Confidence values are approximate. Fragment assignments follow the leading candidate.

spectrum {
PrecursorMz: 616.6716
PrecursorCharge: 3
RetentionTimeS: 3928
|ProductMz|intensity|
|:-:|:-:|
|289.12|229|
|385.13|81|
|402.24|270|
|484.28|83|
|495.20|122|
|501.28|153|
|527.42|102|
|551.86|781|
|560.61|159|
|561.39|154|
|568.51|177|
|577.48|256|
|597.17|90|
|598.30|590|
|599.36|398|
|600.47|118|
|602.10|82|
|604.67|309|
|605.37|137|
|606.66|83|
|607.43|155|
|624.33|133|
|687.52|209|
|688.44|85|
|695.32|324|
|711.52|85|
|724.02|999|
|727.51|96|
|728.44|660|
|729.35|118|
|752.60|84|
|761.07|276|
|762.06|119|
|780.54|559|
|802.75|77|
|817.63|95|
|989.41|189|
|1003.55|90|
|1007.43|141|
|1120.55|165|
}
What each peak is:
* 724.02 = b14^2
* 551.86 = b11-18^2
* 728.44 = y6
* 598.30 = y5-17
* 780.54 = b15^2
* 695.32 = b6
* 402.24 = y3
* 577.48 = y11^2
* 289.12 = y2
* 989.41 = b10-18
* 568.51 = y11-18^2
* 1120.55 = b11
* 501.28 = y4
* 1007.43 = b10
* 624.33 = b5
* 495.20 = b10-18^2
* 729.35 = y6 M+1
* 484.28 = y4-17 or y9-18^2
Candidate: PTYYVAPAGSLINVLNR
Match probability: 90%
Chemical formula: C85H134N22O24
Theoretical neutral mass: 1846.9941 Da
Explained intensity: 66%
Bond coverage: 7 of 16
Peptide ends: one end was not made by the enzyme
Residues whose order the peaks leave open: P1-V5, P7-S10, I12-N13, N16-R17

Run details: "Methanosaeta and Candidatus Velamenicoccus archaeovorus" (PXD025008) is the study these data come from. Recorded for this sample: run type: fraction series; organism: Methanosaeta and Candidatus Velamenicoccus archaeovorus (enrichment culture); material: cells; medium: methanogenic medium with limonene as carbon source; extract: 10 000 S pellet (10kS cells); fraction: gel slice 01. The digestion used trypsin. Instrument: LTQ Orbitrap Velos, CID. Fragment m/z values are accurate only to about 0.5.